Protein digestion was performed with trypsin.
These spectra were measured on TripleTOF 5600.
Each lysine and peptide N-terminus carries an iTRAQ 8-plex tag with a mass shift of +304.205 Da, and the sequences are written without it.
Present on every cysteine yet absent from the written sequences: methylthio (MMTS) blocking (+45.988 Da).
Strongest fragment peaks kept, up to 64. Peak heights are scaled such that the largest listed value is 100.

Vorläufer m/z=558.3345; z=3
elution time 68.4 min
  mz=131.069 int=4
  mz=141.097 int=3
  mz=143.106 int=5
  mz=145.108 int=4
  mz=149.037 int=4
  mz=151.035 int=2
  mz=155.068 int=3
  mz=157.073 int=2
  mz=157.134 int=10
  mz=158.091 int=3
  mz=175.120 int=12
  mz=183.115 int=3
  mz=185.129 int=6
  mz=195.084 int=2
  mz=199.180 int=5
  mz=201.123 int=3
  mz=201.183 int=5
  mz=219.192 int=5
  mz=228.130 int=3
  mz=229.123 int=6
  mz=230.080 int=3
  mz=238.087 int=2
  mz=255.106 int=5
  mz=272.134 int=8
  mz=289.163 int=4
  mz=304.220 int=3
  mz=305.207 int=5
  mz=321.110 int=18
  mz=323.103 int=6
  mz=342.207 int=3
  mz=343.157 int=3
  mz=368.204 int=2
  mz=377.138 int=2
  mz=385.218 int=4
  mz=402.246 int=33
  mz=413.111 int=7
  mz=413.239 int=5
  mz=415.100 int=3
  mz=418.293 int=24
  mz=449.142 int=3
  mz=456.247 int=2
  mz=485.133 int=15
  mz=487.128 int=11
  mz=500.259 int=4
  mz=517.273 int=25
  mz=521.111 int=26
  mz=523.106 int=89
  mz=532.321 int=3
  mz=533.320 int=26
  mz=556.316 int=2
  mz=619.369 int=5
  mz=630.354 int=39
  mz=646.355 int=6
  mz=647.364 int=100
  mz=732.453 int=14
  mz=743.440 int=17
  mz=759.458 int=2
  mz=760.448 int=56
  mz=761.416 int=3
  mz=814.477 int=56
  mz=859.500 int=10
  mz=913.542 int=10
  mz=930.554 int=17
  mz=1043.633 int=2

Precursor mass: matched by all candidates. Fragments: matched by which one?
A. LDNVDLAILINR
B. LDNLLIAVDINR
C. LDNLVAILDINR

Answer: C
b and y ions that find a matching peak: 6 for A, 9 for B and 14 for C.

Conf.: 99%
Identified fragments:
- y1+, 175.120
- y2+, 289.163
- y3+, 402.246
- y4+, 517.273
- y5+, 630.354
- y6+, 743.440
- y7+, 814.477
- y8+, 913.542
- b1+, 418.293
- b2+, 533.320
- b3+, 647.364
- b4+, 760.448
- b6+, 930.554
- b7+, 1043.633
- y1-NH3+, 158.091
- y2-NH3+, 272.134
- y3-NH3+, 385.218
- a3+, 619.369
- a4+, 732.453
- int AI-CO, 157.134
- int AI, 185.129
- int AILD, 413.239
- int LDIN, 456.247